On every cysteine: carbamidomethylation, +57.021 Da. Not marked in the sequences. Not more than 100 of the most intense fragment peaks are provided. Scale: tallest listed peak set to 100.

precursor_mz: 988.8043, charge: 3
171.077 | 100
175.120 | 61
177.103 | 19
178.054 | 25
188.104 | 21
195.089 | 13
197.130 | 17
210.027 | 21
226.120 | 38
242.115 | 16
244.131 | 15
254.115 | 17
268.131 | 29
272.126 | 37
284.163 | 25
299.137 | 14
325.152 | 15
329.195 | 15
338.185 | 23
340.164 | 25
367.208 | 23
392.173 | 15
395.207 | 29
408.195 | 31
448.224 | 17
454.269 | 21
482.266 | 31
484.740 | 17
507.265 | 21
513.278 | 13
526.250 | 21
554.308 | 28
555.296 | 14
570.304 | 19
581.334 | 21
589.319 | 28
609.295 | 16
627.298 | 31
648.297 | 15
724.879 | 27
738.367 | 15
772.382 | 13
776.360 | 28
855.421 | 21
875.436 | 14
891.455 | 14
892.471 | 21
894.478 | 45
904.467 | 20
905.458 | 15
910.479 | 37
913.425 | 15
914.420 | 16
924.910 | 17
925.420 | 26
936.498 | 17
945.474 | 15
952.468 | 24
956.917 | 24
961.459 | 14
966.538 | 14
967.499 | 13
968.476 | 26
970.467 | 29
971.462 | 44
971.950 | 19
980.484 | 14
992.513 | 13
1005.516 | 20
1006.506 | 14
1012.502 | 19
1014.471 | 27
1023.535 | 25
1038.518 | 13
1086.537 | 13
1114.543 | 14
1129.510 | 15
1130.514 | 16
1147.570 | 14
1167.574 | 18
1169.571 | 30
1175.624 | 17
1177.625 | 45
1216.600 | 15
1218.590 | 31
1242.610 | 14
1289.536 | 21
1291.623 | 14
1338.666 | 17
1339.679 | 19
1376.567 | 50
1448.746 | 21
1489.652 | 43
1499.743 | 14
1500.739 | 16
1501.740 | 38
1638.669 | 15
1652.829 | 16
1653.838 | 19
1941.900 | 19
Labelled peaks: {"175.120": "y1", "340.164": "int PQN", "392.173": "y3", "395.207": "b4", "526.250": "b5", "609.295": "b6-H2O", "627.298": "b6", "648.297": "y5", "776.360": "y6", "913.425": "y7", "914.420": "y15-NH3(2+)", "936.498": "b9", "971.462": "y16(2+)", "1005.516": "b10-H2O", "1014.471": "y8", "1023.535": "b10", "1086.537": "b20-NH3(2+)", "1129.510": "y9", "1130.514": "y9 13C", "1169.571": "y20(2+)", "1289.536": "y10", "1376.567": "y11", "1489.652": "y12", "1941.900": "y16"}
Top candidate: SLGHMTPVLSPQNLLSCDTHQQQGCR (99%)
Monoisotopic mass: 2963.3800 Da
Mass error: +3.7 ppm
Matched intensity: 27%
Bonds covered: 15 of 25
Source protein: Tubulointerstitial nephritis antigen-like (TINAGL1, Q9GZM7)
Order not shown by the fragments: S1-H4, P7-L9, P11-L14, G24-C25

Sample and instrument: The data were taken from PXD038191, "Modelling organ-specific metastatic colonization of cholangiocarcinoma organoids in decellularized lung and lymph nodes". Sampled organism(s): Homo sapiens. Recorded for this sample: material: decellularized lung tissue. Proteins were cut into peptides with trypsin. How were the spectra acquired? On Orbitrap Fusion Lumos, using HCD.